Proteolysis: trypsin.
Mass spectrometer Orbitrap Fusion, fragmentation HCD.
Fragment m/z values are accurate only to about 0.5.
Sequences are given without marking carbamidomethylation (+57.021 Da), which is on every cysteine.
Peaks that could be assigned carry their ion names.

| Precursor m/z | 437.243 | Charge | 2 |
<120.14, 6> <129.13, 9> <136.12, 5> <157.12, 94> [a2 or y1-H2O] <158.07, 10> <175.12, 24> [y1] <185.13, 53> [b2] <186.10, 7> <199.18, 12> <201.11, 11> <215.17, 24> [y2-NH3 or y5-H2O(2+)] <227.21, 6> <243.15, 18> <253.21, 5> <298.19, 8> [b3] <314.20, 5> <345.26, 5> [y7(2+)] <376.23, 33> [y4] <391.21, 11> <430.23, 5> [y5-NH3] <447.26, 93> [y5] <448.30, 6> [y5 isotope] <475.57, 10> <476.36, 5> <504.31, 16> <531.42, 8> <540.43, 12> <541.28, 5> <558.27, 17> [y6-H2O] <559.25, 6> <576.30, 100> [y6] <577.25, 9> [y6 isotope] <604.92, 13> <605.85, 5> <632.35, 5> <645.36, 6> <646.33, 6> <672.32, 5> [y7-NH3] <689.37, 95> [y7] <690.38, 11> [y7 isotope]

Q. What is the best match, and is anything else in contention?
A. ALIEAGSGR (0.99)

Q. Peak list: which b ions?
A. b2 and b3.

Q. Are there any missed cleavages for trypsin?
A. It has none.